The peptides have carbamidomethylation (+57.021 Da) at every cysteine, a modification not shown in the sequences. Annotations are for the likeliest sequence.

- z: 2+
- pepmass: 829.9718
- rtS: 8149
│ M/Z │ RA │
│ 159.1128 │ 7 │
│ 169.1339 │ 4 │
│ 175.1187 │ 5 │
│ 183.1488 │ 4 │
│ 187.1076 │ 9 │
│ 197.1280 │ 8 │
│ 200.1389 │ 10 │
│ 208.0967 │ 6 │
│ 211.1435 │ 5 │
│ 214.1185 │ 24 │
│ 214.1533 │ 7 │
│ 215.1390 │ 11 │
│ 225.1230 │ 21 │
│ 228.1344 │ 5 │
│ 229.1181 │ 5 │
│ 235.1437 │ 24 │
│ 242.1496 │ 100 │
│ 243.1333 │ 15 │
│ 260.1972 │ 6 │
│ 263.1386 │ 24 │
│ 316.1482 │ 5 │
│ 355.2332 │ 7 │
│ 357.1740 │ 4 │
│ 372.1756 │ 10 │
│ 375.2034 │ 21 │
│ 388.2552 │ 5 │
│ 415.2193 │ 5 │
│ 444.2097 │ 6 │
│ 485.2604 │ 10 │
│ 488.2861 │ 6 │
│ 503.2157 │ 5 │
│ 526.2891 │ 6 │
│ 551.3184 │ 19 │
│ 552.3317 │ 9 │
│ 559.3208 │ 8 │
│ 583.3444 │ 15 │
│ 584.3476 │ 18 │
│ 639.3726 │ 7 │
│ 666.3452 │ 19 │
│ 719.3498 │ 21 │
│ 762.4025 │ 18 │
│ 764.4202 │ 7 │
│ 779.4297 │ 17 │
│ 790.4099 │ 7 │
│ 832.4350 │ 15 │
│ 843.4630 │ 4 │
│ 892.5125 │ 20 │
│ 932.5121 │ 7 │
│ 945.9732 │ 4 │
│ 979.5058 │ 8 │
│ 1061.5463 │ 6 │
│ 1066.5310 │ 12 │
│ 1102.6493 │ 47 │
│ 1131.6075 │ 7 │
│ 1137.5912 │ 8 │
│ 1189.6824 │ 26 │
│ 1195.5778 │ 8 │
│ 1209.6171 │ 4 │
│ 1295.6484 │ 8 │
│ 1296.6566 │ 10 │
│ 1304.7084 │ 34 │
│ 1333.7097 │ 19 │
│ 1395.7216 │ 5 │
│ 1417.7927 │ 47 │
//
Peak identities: 260.1972 (y2), 388.2552 (y3), 551.3184 (y4), 666.3452 (y5), 779.4297 (y6), 892.5125 (y7), 1102.6493 (y9), 1189.6824 (y10), 1304.7084 (y11), 1417.7927 (y12), 242.1496 (b2), 355.2332 (b3), 762.4025 (y6-NH3), 764.4202 (y13-H2O++), 225.1230 (b2-NH3), 214.1533 (a2), 183.1488 (int(PI-CO)), 211.1435 (int(PI)), 229.1181 (int(ID)), 316.1482 (int(IDS)), 357.1740 (int(QID)), 444.2097 (int(QIDS))
Match: LQIDSPILLDYQLK
Confidence: 0.99
Precursor error: -0.0 ppm; Bond coverage: 10 of 13; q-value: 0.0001

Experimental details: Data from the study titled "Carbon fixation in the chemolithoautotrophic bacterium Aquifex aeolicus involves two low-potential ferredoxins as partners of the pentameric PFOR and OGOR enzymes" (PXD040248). This one is from Aquifex aeolicus. Sample conditions: strain: VF5; material: cells; medium: SME mineral medium with thiosulfate under H2/CO2; time: late exponential phase; extract: total protein extract (5% SDS), S-Trap digestion. The proteins had been digested by trypsin. The peptide ions were fragmented by HCD; the mass spectrometer was Q Exactive.